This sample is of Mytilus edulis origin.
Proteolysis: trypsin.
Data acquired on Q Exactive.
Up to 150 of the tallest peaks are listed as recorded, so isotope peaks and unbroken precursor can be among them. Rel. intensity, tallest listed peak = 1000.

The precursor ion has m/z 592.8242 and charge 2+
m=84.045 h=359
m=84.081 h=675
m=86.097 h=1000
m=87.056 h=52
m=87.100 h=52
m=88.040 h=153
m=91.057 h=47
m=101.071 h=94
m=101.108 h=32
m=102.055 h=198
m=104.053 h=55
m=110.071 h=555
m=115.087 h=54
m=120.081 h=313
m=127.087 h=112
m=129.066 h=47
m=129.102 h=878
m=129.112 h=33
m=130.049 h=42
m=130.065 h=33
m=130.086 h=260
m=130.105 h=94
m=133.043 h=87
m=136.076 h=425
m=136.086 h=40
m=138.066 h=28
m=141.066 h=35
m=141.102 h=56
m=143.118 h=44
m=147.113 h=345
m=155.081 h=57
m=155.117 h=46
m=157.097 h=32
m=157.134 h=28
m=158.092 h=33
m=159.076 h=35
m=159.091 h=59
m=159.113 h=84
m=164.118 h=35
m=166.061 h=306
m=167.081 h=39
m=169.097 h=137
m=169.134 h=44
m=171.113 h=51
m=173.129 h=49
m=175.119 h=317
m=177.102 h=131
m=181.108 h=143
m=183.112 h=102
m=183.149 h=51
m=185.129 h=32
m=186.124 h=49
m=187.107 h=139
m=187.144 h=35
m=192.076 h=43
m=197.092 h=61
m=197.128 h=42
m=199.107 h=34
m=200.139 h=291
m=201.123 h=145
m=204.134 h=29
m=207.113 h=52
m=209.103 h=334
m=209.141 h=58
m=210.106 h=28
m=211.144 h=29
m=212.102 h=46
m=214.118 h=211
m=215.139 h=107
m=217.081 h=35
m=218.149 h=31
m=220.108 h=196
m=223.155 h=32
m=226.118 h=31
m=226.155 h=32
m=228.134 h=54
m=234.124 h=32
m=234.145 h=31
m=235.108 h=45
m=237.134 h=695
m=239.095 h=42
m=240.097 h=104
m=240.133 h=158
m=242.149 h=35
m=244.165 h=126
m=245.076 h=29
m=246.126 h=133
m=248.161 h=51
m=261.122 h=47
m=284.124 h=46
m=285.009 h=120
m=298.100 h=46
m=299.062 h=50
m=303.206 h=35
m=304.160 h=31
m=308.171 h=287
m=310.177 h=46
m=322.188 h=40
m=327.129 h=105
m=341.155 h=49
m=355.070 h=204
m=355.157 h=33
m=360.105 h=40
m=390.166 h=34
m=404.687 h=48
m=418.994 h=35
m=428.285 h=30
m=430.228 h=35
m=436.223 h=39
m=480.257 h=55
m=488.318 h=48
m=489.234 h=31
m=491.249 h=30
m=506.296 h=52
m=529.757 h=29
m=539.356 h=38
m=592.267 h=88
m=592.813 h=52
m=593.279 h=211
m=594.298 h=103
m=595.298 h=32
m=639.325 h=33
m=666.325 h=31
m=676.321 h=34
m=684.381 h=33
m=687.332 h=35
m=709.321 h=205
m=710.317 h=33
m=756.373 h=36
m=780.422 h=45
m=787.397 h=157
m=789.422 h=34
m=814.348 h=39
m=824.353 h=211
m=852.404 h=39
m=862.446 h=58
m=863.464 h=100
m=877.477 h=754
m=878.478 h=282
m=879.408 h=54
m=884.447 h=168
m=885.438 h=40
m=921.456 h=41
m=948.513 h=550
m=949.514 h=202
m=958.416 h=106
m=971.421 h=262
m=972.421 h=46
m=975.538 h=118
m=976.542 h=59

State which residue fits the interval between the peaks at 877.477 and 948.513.
The gap amounts to 71.036; the matching residue is alanine (A) at residue mass 71.037.

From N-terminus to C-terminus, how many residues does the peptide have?
Its length is 10 residues.

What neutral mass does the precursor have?
Using (m/z − 1.00728) × 2, the mass is 1183.634 Da.

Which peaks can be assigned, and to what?
175.119: y1, 488.318: y4, 780.422: y6, 877.477: y7, 948.513: y8, 237.134: b2, 308.171: b3, 158.092: y1-NH3, 209.141: a2, 390.166: int. PYE, 489.234: int. PYEV, 84.045: Imm-E-H2O, 86.097: Imm-L/I, 102.055: Imm-E, 110.071: Imm-H, 129.112: Imm-R, 136.076: Imm-Y, 87.100: Imm-L/I 13C, 878.478: y7 13C, 949.514: y8 13C

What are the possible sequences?
VHAPYEVLTR (confidence 0.95)
Probable co-eluting peptide: VNFDDNAAYR, 2+, precursor 592.77. Ions: 214.118: b2, 480.257: y4, 594.298: y5, 709.321: y6, 824.353: y7, 971.421: y8